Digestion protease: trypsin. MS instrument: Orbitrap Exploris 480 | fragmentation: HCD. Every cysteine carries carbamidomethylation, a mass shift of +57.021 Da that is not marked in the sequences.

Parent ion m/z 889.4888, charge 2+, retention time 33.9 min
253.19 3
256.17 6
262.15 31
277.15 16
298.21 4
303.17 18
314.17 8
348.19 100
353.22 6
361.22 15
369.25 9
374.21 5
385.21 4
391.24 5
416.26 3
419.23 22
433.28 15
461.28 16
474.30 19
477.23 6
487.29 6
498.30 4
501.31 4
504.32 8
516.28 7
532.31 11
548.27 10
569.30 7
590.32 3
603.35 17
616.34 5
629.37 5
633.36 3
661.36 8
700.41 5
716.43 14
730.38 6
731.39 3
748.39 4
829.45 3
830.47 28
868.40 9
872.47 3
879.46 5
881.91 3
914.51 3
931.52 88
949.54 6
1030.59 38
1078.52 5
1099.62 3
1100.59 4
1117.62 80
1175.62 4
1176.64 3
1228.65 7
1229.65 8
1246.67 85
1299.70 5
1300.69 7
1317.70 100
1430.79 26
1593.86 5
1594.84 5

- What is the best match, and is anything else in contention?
  1) LAYLAESVTNLELVSR (very high, 99%)

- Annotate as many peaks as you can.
  - 262.15: y2
- 277.15: internal-YL
- 314.17: internal-LAE
- 348.19: b3
- 361.22: y3
- 419.23: internal-AYLA
- 433.28: a4
- 461.28: b4
- 474.30: y4
- 477.23: internal-YLAE
- 504.32: a5
- 532.31: b5
- 603.35: y5
- 633.36: a6
- 661.36: b6
- 716.43: y6
- 730.38: b7-H2O
- 748.39: b7
- 829.45: b8-H2O
- 830.47: y7
- 931.52: y8
- 1030.59: y9
- 1100.59: y10-NH3
- 1117.62: y10
- 1175.62: b11
- 1228.65: y11-H2O
- 1229.65: y11-NH3
- 1246.67: y11
- 1299.70: y12-H2O
- 1300.69: y12-H2O+i
- 1317.70: y12
- 1430.79: y13
- 1593.86: y14

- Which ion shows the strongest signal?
  The signal at m/z 1317.70 corresponds to y12, namely the last 12 residues (AESVTNLELVSR), charge 1+.

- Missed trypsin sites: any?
  Zero.